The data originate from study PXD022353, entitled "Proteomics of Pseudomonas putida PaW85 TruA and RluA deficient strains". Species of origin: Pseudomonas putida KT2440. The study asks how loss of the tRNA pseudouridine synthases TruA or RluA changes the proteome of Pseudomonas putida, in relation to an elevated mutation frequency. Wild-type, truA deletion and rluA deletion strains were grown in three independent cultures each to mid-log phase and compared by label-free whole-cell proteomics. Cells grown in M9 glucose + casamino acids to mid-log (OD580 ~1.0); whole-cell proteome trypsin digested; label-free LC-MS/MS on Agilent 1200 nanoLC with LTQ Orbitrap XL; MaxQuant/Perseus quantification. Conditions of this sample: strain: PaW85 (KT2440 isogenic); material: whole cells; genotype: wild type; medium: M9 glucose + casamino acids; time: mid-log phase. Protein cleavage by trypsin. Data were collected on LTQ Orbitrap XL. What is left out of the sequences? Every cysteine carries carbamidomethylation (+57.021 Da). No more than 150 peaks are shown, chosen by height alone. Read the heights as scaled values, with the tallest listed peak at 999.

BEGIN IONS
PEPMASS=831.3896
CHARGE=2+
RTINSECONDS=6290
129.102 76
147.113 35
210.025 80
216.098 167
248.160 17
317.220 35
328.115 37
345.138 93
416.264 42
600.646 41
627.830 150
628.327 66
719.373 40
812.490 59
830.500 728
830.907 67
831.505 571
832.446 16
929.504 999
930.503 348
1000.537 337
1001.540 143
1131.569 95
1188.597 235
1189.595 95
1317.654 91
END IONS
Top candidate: TNEEGMAPLTSDAVAR
Estimated confidence: 99%
Also possible: none found
Theoretical neutral mass: 1660.7726 Da; Mass error: -4.8 ppm; Cleavages seen: 8 of 15; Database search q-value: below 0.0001; Taxon: Pseudomonas putida; Precursor neutral mass: 1660.765 Da; Order not fixed by the main ion series: T1-N2, P8-L9, T10-D12, A13-R16
Peak assignments: 216.10 (b2) | 328.12 (b3-NH3) | 345.14 (b3) | 416.26 (y4) | 719.37 (y7) | 929.50 (y9) | 930.50 (y9 M+1) | 1000.54 (y10) | 1001.54 (y10 M+1) | 1131.57 (y11) | 1188.60 (y12) | 1189.60 (y12 M+1) | 1317.65 (y13)